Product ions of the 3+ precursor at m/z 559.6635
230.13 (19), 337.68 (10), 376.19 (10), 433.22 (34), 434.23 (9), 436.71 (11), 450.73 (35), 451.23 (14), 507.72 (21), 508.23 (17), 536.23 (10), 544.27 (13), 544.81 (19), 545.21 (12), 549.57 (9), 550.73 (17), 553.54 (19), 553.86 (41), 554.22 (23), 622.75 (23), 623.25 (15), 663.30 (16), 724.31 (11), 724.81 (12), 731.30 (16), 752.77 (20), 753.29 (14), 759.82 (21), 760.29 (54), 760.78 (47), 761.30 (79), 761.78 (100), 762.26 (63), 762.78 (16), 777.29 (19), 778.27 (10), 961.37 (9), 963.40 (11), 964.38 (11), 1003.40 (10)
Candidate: [TMT6plex]-K[TMT6plex]SPENTEGK[TMT6plex]
Estimated probability: 99%
PTMs: a TMT 6/10/11-plex tag on the N-terminus, a TMT 6/10/11-plex tag on K1 and a TMT 6/10/11-plex tag on K9 | Molecular formula: C64[13C]12H128N15[15N]3O23 | Precursor mass error: -1.6 ppm | Measured neutral mass: 1675.969 Da | Residues whose order the peaks leave open: K1-S2, P3-E4, T6-E7
Marked peaks:
230.13 19 unassigned
337.68 10 b2++
376.19 10 y1
433.22 34 y2
434.23 9 y2 M+1
436.71 11 unassigned
450.73 35 b4++
451.23 14 unassigned
507.72 21 b5++
508.23 17 unassigned
536.23 10 unassigned
544.27 13 y3-H2O
544.81 19 unassigned
545.21 12 unassigned
549.57 9 unassigned
550.73 17 unassigned
553.54 19 unassigned
553.86 41 precursor-H2O+++
554.22 23 unassigned
622.75 23 b7++
623.25 15 unassigned
663.30 16 y4
724.31 11 unassigned
724.81 12 unassigned
731.30 16 unassigned
752.77 20 unassigned
753.29 14 unassigned
759.82 21 unassigned
760.29 54 unassigned
760.78 47 unassigned
761.30 79 unassigned
761.78 100 unassigned
762.26 63 unassigned
762.78 16 unassigned
777.29 19 y5
778.27 10 y5 M+1
961.37 9 unassigned
963.40 11 unassigned
964.38 11 unassigned
1003.40 10 y7

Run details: Species listed for the study: Homo sapiens and Bos taurus. Sample conditions: strain: MM.1S; material: cells. The proteins underwent trypsin digestion. Fragment spectra were generated by CID and measured on Orbitrap Fusion Lumos. Fragment masses are of low resolution, good to about 0.5 m/z.